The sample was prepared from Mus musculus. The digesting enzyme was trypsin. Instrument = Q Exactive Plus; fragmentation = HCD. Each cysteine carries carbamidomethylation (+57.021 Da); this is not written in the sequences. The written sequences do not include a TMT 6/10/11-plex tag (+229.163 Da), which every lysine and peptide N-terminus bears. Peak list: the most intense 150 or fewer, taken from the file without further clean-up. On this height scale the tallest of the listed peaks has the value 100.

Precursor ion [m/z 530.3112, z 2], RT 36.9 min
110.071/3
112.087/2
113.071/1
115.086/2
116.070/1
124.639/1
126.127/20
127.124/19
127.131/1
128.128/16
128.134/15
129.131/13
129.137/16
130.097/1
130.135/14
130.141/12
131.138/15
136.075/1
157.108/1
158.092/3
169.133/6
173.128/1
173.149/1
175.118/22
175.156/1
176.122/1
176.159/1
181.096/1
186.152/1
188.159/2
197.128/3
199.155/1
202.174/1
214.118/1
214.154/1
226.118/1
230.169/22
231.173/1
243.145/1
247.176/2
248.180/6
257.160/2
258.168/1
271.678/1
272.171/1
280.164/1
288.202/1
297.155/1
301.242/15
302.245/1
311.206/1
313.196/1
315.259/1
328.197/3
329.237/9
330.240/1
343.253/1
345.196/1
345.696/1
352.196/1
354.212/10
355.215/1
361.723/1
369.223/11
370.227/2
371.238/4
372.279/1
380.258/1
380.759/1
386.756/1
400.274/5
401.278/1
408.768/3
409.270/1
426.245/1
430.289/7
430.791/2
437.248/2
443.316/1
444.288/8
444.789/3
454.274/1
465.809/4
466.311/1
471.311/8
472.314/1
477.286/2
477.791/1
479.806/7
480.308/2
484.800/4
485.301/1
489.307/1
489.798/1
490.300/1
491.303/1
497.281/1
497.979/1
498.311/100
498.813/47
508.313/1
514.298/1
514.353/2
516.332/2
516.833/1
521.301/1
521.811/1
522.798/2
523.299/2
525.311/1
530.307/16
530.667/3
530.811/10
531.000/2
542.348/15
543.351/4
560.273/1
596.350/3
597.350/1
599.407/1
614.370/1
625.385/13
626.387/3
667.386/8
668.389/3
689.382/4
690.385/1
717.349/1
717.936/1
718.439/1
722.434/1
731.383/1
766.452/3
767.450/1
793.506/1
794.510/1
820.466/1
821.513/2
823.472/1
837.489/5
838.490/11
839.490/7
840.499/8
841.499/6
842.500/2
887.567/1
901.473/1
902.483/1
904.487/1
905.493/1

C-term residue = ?
Arginine, i.e. R.

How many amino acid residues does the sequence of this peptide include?
8 residues long.

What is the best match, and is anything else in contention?
VAAAM[Oxidation]PVR [0.99]

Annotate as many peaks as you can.
y1: 175.118
y3: 371.238
y7: 731.383
b1: 329.237
b2: 400.274
b3: 471.311
b4: 542.348
b5: 689.382
y1-H2O: 157.108
y1-NH3: 158.092
y2-NH3: 257.160
y3-NH3: 354.212
y4-CH4SO: 454.274
y5-CH4SO: 525.311
y6-CH4SO: 596.350
y7-CH4SO: 667.386
b5-CH4SO: 625.385
b6-CH4SO: 722.434
a1: 301.242
a2: 372.279
a3: 443.316
a4: 514.353
prec-CH4SO++: 498.311
prec-H2O++: 521.301
prec++: 530.307
int AAA: 214.118
imm R-NH3: 112.087
tag ion: 230.169
tag reporter: 126.127
tag reporter: 127.124
tag reporter: 127.131
tag reporter: 128.128
tag reporter: 128.134
tag reporter: 129.131
tag reporter: 129.137
tag reporter: 130.135
tag reporter: 130.141
tag reporter: 131.138
y1 isotope: 176.122
tag ion isotope: 231.173
a1 isotope: 302.245
b1 isotope: 330.240
y3-NH3 isotope: 355.215
b2 isotope: 401.278
b3 isotope: 472.314
prec-CH4SO++ isotope: 498.813
prec++ isotope: 530.811
b4 isotope: 543.351
y6-CH4SO isotope: 597.350
b5-CH4SO isotope: 626.387
y7-CH4SO isotope: 668.389
b5 isotope: 690.385